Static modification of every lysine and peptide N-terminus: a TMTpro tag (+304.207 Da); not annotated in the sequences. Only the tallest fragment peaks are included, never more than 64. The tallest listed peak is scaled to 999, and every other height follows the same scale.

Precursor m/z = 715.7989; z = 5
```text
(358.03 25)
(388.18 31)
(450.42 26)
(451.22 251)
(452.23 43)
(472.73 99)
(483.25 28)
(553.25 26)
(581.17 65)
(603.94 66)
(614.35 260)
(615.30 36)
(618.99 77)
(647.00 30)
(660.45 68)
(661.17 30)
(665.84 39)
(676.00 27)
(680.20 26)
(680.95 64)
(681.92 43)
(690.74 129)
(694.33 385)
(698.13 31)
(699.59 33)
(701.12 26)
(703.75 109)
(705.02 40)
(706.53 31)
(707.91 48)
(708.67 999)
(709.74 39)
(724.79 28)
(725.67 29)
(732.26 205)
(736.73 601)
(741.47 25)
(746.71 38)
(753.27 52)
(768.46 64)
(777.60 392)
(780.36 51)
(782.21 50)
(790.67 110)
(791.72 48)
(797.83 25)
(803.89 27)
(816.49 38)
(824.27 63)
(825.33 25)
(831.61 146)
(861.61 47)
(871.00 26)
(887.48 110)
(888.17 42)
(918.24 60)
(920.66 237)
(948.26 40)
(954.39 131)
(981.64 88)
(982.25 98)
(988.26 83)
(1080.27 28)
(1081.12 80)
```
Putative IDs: no confident match

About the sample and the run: Organism(s): Mus musculus. Enzyme used for proteolysis: trypsin. Recorded with CID fragmentation (instrument: Orbitrap Fusion Lumos). Fragment m/z values are accurate only to about 0.5.